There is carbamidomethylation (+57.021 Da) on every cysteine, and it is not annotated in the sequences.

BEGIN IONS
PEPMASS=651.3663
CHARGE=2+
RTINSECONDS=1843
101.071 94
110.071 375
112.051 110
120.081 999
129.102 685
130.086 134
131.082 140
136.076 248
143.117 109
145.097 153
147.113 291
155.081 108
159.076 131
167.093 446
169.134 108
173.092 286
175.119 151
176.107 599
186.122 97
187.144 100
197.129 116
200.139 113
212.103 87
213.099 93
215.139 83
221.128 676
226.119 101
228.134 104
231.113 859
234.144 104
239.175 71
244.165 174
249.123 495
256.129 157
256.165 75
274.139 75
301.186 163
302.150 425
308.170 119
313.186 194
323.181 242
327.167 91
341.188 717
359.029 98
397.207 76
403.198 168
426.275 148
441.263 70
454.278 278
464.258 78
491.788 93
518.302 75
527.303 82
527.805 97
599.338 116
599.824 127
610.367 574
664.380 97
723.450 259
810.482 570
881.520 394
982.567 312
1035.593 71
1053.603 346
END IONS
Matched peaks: 120.08 Imm-F | 231.11 b2-H2O | 221.13 a2 | 610.37 y6 | 810.48 y8 | 249.12 b2 | 302.15 b3-H2O | 881.52 y9 | 110.07 Imm-H | 1053.60 y11 | 982.57 y10 | 173.09 internal TA | 454.28 y4 | 723.45 y7 | 323.18 y3-H2O | 403.20 b4-H2O | 256.13 internal TAT-H2O | 145.10 internal TA-CO | 131.08 internal AS-CO | 159.08 internal AS | 155.08 internal TA-H2O | 527.81 y11^2+ isotope | 186.12 y2-H2O | 491.79 y10^2+ | 527.30 y11^2+ | 274.14 internal TAT | 518.30 y11-H2O^2+ | 1035.59 y11-H2O | 441.26 y9^2+
Interpretation: FTATASLGVIHKG [99%]
PTMs: none | Chemical formula: C59H96N16O17 | Matched intensity: 58% | Protein: 26S proteasome non-ATPase regulatory subunit 1 (PSMD1, Q99460) | Protein positions: 402-414 | Order not fixed by the main ion series: F1-T2, G8-V9, I10-G13

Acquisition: In terms of species, the sample is from Homo sapiens. Conditions of this sample: run type: fraction series; strain: MHCC97H; material: cells; health: hepatocellular carcinoma; method: Q Exactive, data-dependent LC-MS/MS. MS/MS fragmentation: HCD.